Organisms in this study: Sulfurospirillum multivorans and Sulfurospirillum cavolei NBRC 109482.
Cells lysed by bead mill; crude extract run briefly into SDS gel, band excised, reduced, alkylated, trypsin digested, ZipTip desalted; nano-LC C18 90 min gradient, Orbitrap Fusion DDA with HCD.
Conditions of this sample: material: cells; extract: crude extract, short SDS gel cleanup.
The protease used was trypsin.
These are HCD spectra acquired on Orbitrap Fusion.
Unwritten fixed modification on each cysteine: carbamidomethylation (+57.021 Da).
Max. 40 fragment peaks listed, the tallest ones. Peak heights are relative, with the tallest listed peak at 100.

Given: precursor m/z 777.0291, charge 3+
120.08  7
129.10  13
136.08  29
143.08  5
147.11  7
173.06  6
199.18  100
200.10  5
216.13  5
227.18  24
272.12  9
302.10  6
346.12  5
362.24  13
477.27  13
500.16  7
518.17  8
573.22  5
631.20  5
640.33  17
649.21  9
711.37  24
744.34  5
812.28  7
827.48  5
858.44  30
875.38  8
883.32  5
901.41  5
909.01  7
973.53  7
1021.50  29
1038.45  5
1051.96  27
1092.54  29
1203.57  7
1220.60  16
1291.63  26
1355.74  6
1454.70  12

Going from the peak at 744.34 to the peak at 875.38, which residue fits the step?
A residue mass of 131.04, that of methionine (M), matches the observed gap of 131.04.

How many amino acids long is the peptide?
Length: 20 residues.

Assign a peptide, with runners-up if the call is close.
1. IIGDETDMYAQAYFAYDSKK - 0.99

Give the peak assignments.
147.11: y1
362.24: y3
477.27: y4
640.33: y5
711.37: y6
858.44: y7
1021.50: y8
1092.54: y9
1220.60: y10
1291.63: y11
1454.70: y12
901.41: y15++
1051.96: y18++
227.18: b2
744.34: b7
875.38: b8
1038.45: b9
129.10: y1-H2O
1203.57: y10-NH3
199.18: a2
173.06: GD internal
200.10: AQ internal
216.13: SK internal
302.10: GDE internal
346.12: DET internal
120.08: immonium F
136.08: immonium Y